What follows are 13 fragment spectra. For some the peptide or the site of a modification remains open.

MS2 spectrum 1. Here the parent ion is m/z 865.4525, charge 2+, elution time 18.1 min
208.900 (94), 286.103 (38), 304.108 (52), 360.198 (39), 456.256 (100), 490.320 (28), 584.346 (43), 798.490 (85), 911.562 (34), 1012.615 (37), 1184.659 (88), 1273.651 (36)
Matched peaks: 286.103 b3-H2O, 304.108 b3, 456.256 y4, 584.346 y5, 798.490 y7, 911.562 y8, 1012.615 y9, 1184.659 y11
Assignment: SSELEGDTITLKPRPS
Confidence: 90%

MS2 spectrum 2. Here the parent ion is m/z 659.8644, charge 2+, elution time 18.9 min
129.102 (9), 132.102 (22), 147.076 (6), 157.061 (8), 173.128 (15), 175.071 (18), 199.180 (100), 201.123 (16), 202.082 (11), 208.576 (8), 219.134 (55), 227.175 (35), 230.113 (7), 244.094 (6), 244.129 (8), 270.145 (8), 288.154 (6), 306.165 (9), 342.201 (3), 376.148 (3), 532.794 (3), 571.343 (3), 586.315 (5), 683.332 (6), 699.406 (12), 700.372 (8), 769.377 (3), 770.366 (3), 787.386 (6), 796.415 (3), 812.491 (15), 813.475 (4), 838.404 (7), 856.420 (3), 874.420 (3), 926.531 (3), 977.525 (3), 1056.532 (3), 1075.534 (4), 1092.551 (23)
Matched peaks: 132.102 y1, 147.076 internal SS-CO, 157.061 internal SS-H2O, 175.071 internal SS, 199.180 a2, 201.123 y2-H2O, 202.082 internal NS, 219.134 y2, 227.175 b2, 230.113 internal TQ, 244.129 internal DK, 288.154 y3-H2O, 306.165 y3, 342.201 b3, 376.148 internal NSSS, 571.343 b5, 699.406 b6, 812.491 b7, 926.531 b8, 977.525 y9, 1075.534 y10-NH3, 1092.551 y10
Assignment: IIDKTQLNSSSL
Confidence: 99%

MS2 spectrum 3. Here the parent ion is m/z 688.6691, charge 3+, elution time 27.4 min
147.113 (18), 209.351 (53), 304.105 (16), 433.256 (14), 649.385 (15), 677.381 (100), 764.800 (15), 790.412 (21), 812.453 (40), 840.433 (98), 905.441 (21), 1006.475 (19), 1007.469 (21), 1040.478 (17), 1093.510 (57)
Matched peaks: 147.113 y1, 433.256 b3, 649.385 a5, 677.381 b5, 790.412 y6, 840.433 b6, 905.441 y7, 1006.475 y8, 1093.510 y9
Assignment: YRIPFYMSTDC(cam)E(me)NLLK
Confidence: 80%
Also possible: YRIPFYMSTD(me)C(cam)ENLLK, 5%; something else, 15%

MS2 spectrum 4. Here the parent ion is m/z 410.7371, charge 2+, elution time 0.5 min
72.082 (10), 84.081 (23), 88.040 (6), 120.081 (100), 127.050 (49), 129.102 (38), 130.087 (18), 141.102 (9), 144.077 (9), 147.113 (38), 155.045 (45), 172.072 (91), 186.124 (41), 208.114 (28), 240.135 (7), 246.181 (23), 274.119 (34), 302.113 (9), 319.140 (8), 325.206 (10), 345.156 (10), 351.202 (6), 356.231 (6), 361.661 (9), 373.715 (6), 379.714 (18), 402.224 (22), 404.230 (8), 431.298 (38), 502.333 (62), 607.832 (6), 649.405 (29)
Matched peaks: 72.082 imm(V), 84.081 imm(K-NH3), 120.081 imm(F), 129.102 y1-H2O, 130.087 y1-NH3, 144.077 a2, 147.113 y1, 155.045 b2-NH3, 172.072 b2, 246.181 y2, 302.113 b3-NH3, 319.140 b3, 325.206 y5 2+, 356.231 internal AK(cam)V, 373.715 y6-NH3 2+, 402.224 p-NH3 2+, 404.230 internal FAK(cam), 431.298 y3, 502.333 y4, 649.405 y5
Assignment: GNFAK(cam)VK
Confidence: 90%

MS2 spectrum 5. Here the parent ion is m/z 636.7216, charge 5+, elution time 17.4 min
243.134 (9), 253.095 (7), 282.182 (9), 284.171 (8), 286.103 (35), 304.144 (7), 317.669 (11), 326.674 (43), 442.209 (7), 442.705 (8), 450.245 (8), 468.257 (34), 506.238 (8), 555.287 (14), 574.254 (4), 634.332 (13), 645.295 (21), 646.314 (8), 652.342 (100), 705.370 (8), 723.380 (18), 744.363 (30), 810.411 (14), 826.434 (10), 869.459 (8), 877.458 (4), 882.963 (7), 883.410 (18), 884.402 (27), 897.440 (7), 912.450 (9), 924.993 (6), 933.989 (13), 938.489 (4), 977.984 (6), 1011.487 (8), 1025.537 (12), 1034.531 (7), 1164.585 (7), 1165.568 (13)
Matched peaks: 243.134 internal EL, 284.171 y2, 286.103 b3-H2O, 317.669 y6-H2O 2+, 326.674 y6 2+, 450.245 y4-H2O, 468.257 y4, 506.238 internal PSPSH, 555.287 y5, 634.332 y6-H2O, 652.342 y6, 705.370 y7-H2O, 723.380 y7, 810.411 y8, 897.440 y9, 977.984 b18 2+, 1011.487 y10, 1034.531 b19 2+
Assignment: SSELEGDTITLK(cam)PRPSADLTNSSAPSPSHK
Confidence: 10%
Also possible: SSELEGD(cam)TITLKPRPSADLTNSSAPSPSHK, 5%; SSELEGDTITLKPRPSAD(cam)LTNSSAPSPSHK, 5%; SSELE(cam)GDTITLKPRPSADLTNSSAPSPSHK, 5%; something else, 75%

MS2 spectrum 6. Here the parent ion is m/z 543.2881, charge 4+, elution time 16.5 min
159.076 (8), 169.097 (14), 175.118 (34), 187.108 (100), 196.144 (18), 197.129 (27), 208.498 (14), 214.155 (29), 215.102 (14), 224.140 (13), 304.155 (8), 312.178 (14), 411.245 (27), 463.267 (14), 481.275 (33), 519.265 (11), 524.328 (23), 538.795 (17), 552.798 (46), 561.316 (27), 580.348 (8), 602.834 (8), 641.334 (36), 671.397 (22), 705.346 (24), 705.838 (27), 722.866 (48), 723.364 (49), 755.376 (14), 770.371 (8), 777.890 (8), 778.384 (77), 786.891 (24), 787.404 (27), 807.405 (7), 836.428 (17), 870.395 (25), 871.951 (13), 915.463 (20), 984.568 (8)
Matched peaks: 159.076 internal SA, 169.097 internal VS-H2O, 175.118 y1, 187.108 internal VS, 214.155 a2, 224.140 b2-H2O, 312.178 y2, 411.245 y3, 481.275 b5-H2O, 524.328 y4, 561.316 y8 2+, 580.348 b6-H2O, 641.334 y9 2+, 671.397 y5, 722.866 y10 2+, 723.364 y10 2+ 13C, 778.384 y11-NH3 2+, 786.891 y11 2+, 836.428 y12 2+, 871.951 y13 2+, 915.463 y14 2+, 984.568 y7
Assignment: QIVSAVQYC(cam)HQK(cam)FIVHR
Confidence: 65%
Also possible: QIVSAVQYC(cam)H(cam)QKFIVHR, 5%; something else, 30%

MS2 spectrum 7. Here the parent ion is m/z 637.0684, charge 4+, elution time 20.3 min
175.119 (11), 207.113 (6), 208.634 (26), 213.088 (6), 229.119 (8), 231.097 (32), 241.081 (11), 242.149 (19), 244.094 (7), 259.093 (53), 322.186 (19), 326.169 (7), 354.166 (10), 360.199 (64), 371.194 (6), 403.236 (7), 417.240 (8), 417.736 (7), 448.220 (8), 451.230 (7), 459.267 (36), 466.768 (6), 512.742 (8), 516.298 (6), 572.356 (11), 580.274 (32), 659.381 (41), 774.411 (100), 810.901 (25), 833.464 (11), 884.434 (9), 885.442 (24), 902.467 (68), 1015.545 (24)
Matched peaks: 175.119 y1, 213.088 b2-H2O, 231.097 b2, 241.081 internal EE-H2O, 242.149 internal IQ, 244.094 internal QD, 259.093 internal EE, 326.169 b3-H2O, 360.199 y3, 371.194 internal EIQ, 459.267 y4, 572.356 y5, 659.381 y6, 774.411 y7, 885.442 y8-NH3, 902.467 y8, 1015.545 y9
Assignment: TELMVSMGYTREEIQDSLVGQR at M+3
Confidence: 90%

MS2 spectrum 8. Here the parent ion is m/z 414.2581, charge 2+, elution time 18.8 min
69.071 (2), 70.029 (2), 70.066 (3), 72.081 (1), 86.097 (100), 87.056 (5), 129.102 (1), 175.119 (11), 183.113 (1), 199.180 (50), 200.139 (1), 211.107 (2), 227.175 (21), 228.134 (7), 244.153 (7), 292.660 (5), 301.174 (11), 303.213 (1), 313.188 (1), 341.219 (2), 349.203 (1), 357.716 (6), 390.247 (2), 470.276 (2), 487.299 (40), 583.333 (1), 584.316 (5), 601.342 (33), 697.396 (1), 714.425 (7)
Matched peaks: 70.066 imm(P), 86.097 imm(L/I), 87.056 imm(N), 175.119 y1, 199.180 a2, 200.139 internal LN-CO, 227.175 b2, 228.134 internal LN, 244.153 y4 2+, 292.660 y5-NH3 2+, 301.174 y5 2+, 303.213 y2, 313.188 internal PSK, 341.219 b3, 349.203 y6-NH3 2+, 357.716 y6 2+, 390.247 y3, 470.276 y4-NH3, 487.299 y4, 583.333 y5-H2O, 584.316 y5-NH3, 601.342 y5, 697.396 y6-NH3, 714.425 y6
Assignment: ILNPSKR
Confidence: 99%

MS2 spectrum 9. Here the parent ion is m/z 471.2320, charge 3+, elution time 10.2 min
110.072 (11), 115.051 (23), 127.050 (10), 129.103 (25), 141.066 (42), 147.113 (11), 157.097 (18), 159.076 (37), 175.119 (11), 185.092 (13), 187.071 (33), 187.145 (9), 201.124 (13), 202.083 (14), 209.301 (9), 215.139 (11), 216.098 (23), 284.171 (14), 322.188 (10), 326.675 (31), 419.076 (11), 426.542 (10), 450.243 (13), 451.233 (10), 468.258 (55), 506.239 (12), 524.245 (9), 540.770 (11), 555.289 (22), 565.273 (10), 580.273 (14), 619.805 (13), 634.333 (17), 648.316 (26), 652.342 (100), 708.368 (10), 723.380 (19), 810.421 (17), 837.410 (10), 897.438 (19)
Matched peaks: 110.072 imm(H), 129.103 y1-H2O, 147.113 y1, 157.097 internal PS-CO, 159.076 a2, 185.092 internal PS, 187.071 b2, 187.145 internal LT-CO, 202.083 internal NS, 215.139 internal LT, 216.098 internal TN, 284.171 y2, 326.675 y6 2+, 450.243 y4-H2O, 451.233 y4-NH3, 468.258 y4, 506.239 internal PSPSH, 555.289 y5, 634.333 y6-H2O, 652.342 y6, 723.380 y7, 810.421 y8, 897.438 y9
Assignment: ADLTNSSAPSPSHK
Confidence: 99%

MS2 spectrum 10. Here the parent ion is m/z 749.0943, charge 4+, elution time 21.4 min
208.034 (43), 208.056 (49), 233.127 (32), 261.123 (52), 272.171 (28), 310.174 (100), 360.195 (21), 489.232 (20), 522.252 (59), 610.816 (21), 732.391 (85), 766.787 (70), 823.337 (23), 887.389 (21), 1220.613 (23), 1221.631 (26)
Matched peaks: 233.127 internal PY-CO, 261.123 internal PY, 310.174 y2, 489.232 internal PYVE, 522.252 y4, 610.816 y10 2+, 732.391 y6, 766.787 b12 2+, 823.337 b13 2+, 887.389 b14 2+, 1220.613 y10
Assignment: DRW(diox)M(ox)NVGHEDDELKPYVEPLPDYK
Confidence: 30%
Also possible: something else, 70%

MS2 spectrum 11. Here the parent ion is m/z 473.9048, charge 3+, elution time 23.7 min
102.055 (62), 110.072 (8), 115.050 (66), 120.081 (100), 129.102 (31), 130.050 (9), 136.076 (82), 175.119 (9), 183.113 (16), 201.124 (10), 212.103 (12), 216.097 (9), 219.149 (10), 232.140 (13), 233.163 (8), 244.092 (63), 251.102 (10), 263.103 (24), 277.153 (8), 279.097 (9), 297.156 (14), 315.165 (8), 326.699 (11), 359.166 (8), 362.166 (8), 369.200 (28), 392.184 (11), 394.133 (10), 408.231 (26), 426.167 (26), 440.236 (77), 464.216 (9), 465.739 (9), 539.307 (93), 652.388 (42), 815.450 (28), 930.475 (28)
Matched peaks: 102.055 imm(E), 110.072 imm(H), 115.050 b2, 120.081 imm(F), 136.076 imm(Y), 175.119 y1, 216.097 a3, 232.140 y2, 244.092 b3, 251.102 internal DY-CO, 263.103 internal FD, 277.153 internal YL, 279.097 internal DY, 326.699 y6 2+, 369.200 y3, 392.184 internal DYL, 408.231 y7 2+, 426.167 internal FDY, 440.236 y4, 465.739 y8 2+, 539.307 y5, 652.388 y6, 815.450 y7, 930.475 y8
Assignment: GGEVFDYLVAHGR
Confidence: 99%

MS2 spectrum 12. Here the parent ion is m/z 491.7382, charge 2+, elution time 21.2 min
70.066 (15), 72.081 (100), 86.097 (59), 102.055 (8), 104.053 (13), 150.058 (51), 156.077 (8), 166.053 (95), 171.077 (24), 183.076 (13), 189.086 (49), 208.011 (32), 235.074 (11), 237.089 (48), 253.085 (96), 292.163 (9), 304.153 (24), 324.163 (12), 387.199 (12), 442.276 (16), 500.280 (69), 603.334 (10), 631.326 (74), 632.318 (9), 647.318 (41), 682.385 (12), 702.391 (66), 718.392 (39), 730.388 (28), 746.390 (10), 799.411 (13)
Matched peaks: 72.081 imm(V), 86.097 imm(L/I), 102.055 imm(E), 104.053 imm(M), 166.053 y1, 189.086 y2-CH4SO, 235.074 y2-H2O, 253.085 y2, 387.199 b3, 500.280 b4, 631.326 b5, 702.391 a6, 730.388 b6, 799.411 b7-H2O
Assignment: RTELMVSM(ox)
Confidence: 98%

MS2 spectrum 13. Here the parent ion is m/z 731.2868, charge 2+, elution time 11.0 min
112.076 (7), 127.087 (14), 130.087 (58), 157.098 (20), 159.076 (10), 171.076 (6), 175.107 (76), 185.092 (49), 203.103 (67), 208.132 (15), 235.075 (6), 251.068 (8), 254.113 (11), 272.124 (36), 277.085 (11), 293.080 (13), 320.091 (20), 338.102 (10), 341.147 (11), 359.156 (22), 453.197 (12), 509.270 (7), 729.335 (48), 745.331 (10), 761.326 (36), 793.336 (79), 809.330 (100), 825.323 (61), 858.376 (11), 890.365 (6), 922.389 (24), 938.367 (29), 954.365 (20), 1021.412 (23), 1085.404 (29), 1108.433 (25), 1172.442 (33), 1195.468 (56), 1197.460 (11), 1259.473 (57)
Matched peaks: 175.107 a2, 185.092 b2-H2O, 203.103 b2, 272.124 b3-H2O, 341.147 internal EPN, 359.156 b4-H2O, 761.326 y6-CH4SO, 825.323 y6, 890.365 y7-CH4SO, 954.365 y7, 1021.412 y8-CH4SO, 1085.404 y8, 1108.433 y9-CH4SO, 1172.442 y9, 1195.468 y10-CH4SO, 1259.473 y10
Assignment: TTSSMEPNEM(ox)M(diox)R
Confidence: 30%
Also possible: TTSSM(ox)EPNEM(diox)MR, 5%; TTSSM(ox)EPNEMM(diox)R, 5%; something else, 60%

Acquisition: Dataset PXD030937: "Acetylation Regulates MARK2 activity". Biological source: Homo sapiens. The sample: strain: 293A; material: immunopurified MARK2 gel band from transfected cells; genotype: MARK2-K82R (kinase inactive) overexpression. The proteins underwent trypsin digestion. The spectra come from Q Exactive HF, and fragmentation was by HCD.